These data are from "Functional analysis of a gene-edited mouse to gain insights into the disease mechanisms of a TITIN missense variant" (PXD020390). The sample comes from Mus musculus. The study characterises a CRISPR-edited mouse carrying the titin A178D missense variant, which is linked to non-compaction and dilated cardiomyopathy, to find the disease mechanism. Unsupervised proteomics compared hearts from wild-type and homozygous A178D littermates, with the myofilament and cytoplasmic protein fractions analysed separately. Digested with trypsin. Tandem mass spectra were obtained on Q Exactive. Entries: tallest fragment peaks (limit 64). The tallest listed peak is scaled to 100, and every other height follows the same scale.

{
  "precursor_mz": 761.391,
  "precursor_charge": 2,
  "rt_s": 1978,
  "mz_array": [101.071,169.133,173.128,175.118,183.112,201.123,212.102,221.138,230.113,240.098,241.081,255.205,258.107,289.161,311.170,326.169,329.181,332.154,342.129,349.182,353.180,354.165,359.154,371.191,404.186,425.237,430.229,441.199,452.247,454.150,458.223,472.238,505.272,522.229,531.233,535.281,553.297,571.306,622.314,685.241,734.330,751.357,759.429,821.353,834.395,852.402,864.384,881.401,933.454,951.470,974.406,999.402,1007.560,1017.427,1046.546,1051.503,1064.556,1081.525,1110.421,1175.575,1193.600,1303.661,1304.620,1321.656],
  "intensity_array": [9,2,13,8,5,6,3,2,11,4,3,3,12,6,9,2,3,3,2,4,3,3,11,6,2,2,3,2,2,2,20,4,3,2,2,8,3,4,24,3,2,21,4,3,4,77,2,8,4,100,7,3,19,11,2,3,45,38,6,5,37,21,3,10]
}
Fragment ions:
175.118,y1 +R
349.182,y3 +SS
535.281,y5 +SV
622.314,y6 +S
751.357,y7 +E
852.402,y8 +T
951.470,y9 +V
1064.556,y10 +I
1193.600,y11 +E
1321.656,y12 +Q
201.123,b2 +VT
329.181,b3 +Q
458.223,b4 +E
571.306,b5 +I
332.154,y3-NH3
734.330,y7-NH3
834.395,y8-H2O
933.454,y9-H2O
1046.546,y10-H2O
1304.620,y12-NH3
183.112,b2-H2O
311.170,b3-H2O
441.199,b4-NH3
553.297,b5-H2O
173.128,a2
430.229,a4
212.102,int. TQ-H2O
230.113,int. TQ
240.098,int. QE-H2O
258.107,int. QE
353.180,int. QEI-H2O
359.154,int. TQE
371.191,int. QEI
472.238,int. TQEI
101.071,imm Q
Possible identities:
1. VTQEIVTESSVSSR - 99%
Mods: none; Explained intensity: 74%; Backbone bonds with an ion: 10 of 13; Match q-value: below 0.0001; Residues whose order the peaks leave open: V1-T2, S10-V11